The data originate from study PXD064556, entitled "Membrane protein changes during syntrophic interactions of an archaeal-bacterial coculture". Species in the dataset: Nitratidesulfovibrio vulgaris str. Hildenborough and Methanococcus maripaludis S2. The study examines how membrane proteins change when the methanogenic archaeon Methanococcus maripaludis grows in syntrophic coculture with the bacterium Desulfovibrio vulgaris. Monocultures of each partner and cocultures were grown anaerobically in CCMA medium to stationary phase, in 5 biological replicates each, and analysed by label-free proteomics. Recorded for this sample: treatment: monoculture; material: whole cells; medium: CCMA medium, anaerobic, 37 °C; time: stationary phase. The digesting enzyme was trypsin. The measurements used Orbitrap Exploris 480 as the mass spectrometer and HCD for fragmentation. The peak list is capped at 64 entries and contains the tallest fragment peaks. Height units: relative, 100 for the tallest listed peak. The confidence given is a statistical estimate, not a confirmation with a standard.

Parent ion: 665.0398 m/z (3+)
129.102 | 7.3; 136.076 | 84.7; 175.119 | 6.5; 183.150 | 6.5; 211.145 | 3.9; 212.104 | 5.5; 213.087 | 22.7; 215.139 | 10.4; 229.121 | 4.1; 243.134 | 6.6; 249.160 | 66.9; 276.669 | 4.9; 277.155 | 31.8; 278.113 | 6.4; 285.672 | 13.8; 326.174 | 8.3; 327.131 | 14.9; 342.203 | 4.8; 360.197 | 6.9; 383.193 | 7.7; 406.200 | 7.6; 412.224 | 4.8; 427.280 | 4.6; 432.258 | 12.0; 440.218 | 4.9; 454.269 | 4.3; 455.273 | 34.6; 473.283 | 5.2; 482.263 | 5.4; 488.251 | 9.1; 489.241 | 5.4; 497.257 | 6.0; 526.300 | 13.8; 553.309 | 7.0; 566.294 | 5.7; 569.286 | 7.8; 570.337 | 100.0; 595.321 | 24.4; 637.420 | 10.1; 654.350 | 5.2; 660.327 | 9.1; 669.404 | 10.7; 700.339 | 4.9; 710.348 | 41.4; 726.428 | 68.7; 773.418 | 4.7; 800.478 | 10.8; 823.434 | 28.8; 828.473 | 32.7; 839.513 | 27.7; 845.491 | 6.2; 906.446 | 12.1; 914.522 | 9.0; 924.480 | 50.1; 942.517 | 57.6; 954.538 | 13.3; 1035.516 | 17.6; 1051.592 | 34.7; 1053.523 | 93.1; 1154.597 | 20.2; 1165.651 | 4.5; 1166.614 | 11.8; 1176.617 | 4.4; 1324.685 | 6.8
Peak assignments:
570.34 → y5
136.08 → immonium Y
726.43 → y7
942.52 → b8
1051.59 → y10
455.27 → b4
828.47 → b7
277.16 → y5-NH3++
839.51 → y8
213.09 → internal PD
1154.60 → b10
327.13 → internal NPD
526.30 → y10++
285.67 → y5++
954.54 → y9
800.48 → a7
669.40 → y6
488.25 → internal PLYN
914.52 → a8
326.17 → internal PDI
569.29 → b10-NH3++
383.19 → internal PDIG
553.31 → y5-NH3
360.20 → y3
175.12 → y1
183.15 → internal IP-CO
278.11 → internal YN
212.10 → internal NP
482.26 → internal PDIGV
473.28 → y4
276.67 → b5++
427.28 → a4
229.12 → internal DI
211.15 → internal IP
Candidate: RQGIPLYNPDIGVPLGQR (99%)
PTMs: none; Calculated mass: 1992.0905 Da; Error: +3.5 ppm; Intensity explained: 59%; Bonds covered: 12 of 17; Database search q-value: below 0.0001; From protein: Methyl-coenzyme M reductase subunit alpha (mcrA, Q6LWZ5); Position in protein: 54-71; Species: Methanococcus maripaludis; Order not fixed by the main ion series: R1-I4, L6-Y7, G16-Q17
Probable co-eluting peptide: YLETLDYSLGR (2+), giving b3 406.20, y4 432.26, y5 595.32, y6 710.35, y7 823.43, y8 924.48, y9 1053.52, y10 1166.61